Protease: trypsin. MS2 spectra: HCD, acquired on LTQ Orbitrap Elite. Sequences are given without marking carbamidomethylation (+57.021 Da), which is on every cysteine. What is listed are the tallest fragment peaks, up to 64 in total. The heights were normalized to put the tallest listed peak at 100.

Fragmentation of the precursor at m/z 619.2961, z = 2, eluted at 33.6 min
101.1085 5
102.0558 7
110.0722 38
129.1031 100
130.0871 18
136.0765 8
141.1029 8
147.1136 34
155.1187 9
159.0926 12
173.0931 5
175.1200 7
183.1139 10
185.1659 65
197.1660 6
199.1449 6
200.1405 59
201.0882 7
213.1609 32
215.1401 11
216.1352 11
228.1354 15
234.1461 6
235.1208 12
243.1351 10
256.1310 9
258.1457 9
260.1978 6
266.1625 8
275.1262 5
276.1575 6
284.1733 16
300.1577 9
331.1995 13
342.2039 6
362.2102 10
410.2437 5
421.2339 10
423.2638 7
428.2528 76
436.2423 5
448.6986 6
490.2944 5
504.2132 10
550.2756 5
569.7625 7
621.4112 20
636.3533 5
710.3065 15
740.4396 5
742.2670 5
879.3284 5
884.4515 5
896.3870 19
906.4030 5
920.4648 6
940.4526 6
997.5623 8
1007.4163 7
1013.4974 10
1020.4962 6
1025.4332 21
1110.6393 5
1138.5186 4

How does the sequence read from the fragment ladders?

The 2+ precursor ion, m/z 619.2961, has neutral mass 1236.578 Da.

The y series goes from the C-terminus, and its starting value is water plus a proton (19.018):
y1 147.1136: +128.0958 = K
y2 284.1733: +137.0597 = H
y3 421.2339: +137.0606 = H
y4 550.2756: +129.0417 = E
y5 710.3065: +160.0309 = C(+57.02)
y6 896.3870: +186.0805 = W
y7 1025.4332: +129.0462 = E
y8 1138.5186: +113.0854 = L/I
From: last y ion; to: whole peptide (MH+); difference: 99.07 = V

b series, read from the N-terminus, beginning at a proton (1.007):
b2 213.1609: +212.1536 = perhaps L/I + V (order unknown)
b3 342.2039: +129.0430 = E

The match is VLEWCEHHK (calculated mass 1236.571 Da). These steps cannot tell L from I.

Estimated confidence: 0.99
Marked peaks:
imm. K: 101.1085
imm. E: 102.0558
imm. H: 110.0722
y(1)-H2O: 129.1031
y(1)-NH3: 130.0871
y(1): 147.1136
imm. W: 159.0926
a(2): 185.1659
b(2): 213.1609
y(2)-H2O: 266.1625
y(2): 284.1733
b(3): 342.2039
y(3): 421.2339
y(6)^2+: 448.6986
y(7)-H2O^2+: 504.2132
y(4): 550.2756
y(8)^2+: 569.7625
y(5): 710.3065
y(6): 896.3870
y(7)-H2O: 1007.4163
y(7): 1025.4332
y(8): 1138.5186